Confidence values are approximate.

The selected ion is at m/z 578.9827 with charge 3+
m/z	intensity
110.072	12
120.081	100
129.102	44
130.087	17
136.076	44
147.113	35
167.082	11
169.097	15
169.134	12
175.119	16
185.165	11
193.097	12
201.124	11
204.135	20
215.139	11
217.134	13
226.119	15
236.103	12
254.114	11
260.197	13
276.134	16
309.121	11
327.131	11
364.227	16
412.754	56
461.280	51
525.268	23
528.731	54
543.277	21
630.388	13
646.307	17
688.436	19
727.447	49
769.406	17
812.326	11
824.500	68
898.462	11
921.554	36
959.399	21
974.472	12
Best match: PASSSLPSSPPPQLLTR (highly likely, 90%)
Chemical formula: C76H127N21O25 | Monoisotopic mass: 1733.9312 Da | Mass error: -2.8 ppm | Intensity explained: 36% | Protein's organism: Homo sapiens | Neutral mass: 1733.926 Da
Peak labels:
175.119: y_1
727.447: y_6
364.227: y_6^2+
824.500: y_7
412.754: y_7^2+
921.554: y_8
461.280: y_8^2+
169.097: b_2
543.277: b_6
525.268: b_6-18

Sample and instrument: The sample originates from Homo sapiens. Recorded for this sample: material: cell line; strain: OVISE. Proteins were proteolysed with trypsin. Fragmented using HCD.